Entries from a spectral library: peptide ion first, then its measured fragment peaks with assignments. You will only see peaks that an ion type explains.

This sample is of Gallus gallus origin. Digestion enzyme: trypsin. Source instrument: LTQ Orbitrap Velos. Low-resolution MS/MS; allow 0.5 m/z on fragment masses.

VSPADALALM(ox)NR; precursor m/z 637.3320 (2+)
284.2 25 b3
289.2 23 y2
355.3 23 b4
436.3 43 y3
544.5 999 y10++
549.3 113 y4
550.3 40 y4 isotope
588.0 56 y11++
602.4 22 y5-H2O
654.4 19 b7
725.5 53 b8
733.5 59 y6
734.5 27 y6 isotope
804.6 25 y7
838.5 38 b9
839.5 16 b9 isotope
919.5 41 y8
920.5 17 y8 isotope
985.6 17 b10
1087.7 32 y10
1088.6 16 y10 isotope
ID confidence: confident, 99%

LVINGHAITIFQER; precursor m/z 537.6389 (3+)
185.2 23 a2
432.3 21 y3
579.2 82 y4
643.5 79 y11++
691.2 74 y12-H2O++
692.5 59 y5
693.5 13 y5 isotope
700.1 999 y12++
705.5 16 b7
749.6 76 y13++
793.5 31 y6
919.7 15 b9
ID confidence: confident, 99%